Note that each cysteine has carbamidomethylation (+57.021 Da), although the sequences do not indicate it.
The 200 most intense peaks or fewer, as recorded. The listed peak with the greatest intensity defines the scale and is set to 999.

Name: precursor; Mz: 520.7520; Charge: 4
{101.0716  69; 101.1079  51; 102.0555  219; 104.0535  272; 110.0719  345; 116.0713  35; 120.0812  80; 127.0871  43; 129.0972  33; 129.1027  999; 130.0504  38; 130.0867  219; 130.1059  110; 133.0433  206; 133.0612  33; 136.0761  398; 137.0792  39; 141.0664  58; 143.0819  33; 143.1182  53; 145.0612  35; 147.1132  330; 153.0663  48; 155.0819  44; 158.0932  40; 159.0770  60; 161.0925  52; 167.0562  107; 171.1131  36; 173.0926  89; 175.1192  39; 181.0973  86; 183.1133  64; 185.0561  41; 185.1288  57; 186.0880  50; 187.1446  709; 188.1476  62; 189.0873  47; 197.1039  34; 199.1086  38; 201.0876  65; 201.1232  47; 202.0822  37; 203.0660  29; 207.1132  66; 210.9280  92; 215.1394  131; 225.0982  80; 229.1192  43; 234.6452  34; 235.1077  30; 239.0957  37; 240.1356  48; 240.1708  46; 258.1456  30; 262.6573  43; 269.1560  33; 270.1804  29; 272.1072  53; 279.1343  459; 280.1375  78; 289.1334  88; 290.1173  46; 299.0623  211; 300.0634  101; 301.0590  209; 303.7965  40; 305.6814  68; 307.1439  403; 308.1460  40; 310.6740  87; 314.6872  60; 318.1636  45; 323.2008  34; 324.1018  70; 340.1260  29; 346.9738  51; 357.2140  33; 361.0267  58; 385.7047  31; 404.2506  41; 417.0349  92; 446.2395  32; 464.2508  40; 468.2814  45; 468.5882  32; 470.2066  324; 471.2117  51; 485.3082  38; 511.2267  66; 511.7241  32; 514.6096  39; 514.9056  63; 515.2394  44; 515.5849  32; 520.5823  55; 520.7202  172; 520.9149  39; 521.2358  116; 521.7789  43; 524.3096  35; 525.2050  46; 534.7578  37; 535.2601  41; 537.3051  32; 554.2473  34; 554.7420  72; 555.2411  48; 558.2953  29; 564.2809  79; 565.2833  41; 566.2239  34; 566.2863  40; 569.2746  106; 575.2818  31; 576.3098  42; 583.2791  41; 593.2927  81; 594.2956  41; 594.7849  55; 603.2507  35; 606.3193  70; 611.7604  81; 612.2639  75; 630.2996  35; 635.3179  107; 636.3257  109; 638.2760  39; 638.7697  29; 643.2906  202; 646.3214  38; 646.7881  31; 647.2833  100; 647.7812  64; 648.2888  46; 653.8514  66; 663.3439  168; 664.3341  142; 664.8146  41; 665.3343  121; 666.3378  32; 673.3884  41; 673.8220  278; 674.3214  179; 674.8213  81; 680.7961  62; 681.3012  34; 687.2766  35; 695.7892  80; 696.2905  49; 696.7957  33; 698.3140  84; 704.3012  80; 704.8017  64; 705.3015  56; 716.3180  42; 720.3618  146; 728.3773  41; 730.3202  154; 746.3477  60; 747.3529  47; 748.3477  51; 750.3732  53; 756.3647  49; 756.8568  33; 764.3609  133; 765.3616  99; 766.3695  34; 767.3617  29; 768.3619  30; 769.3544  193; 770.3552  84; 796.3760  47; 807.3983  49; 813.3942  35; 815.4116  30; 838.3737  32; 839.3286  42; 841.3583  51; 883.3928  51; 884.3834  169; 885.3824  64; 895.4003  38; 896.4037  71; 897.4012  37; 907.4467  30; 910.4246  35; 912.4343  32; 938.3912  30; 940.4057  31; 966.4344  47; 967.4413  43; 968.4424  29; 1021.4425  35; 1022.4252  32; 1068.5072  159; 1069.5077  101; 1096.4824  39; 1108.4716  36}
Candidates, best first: {"KKLDSTNANSHEGEVYCK": "secure"}
Share of listed intensity explained: 34%; Bonds covered: 13 of 17; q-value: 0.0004; Protein: Cysteine and glycine-rich protein 1-like (LOC116306377, A0A6P8IYN5); Neutral mass: 2078.979 Da; Residues whose order the peaks leave open: L3-D4, S5-T6, E12-G13
Identified fragments: 101.1079 is a1, 102.0555 is imm E, 110.0719 is imm H, 129.1027 is b2++, 130.0867 is y1-NH3, 133.0433 is imm C(cam), 136.0761 is imm Y, 137.0792 is imm Y 13C, 147.1132 is y1, 234.6452 is b4-NH3++, 240.1708 is b2-NH3, 289.1334 is y2-H2O, 290.1173 is y2-NH3, 307.1439 is y2, 308.1460 is y2 13C, 357.2140 is internal-KLD, 385.7047 is b7-NH3++, 468.2814 is b4-NH3, 470.2066 is y3, 471.2117 is y3 13C, 485.3082 is b4, 511.2267 is y8++, 511.7241 is y8++ 13C, 554.7420 is y9++, 555.2411 is y9++ 13C, 569.2746 is y4, 603.2507 is y10-NH3++, 611.7604 is y10++, 612.2639 is y10++ 13C, 638.2760 is y11-H2O++, 638.7697 is y11-NH3++, 647.2833 is y11++, 647.7812 is y11++ 13C, 648.2888 is y11++ 13C2, 673.3884 is b6, 695.7892 is y12-NH3++, 696.2905 is y12-NH3++ 13C, 696.7957 is y12-NH3++ 13C2, 698.3140 is y5, 704.3012 is y12++, 704.8017 is y12++ 13C, 705.3015 is y12++ 13C2, 756.3647 is b14++, 884.3834 is y7, 885.3824 is y7 13C, 1021.4425 is y8, 1108.4716 is y9

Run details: Species of origin: Actinia fragacea. Conditions of this sample: extract: SDT buffer protein extract, trypsin digest. Digestion of the proteins employed trypsin. Measured on Q Exactive HF (HCD).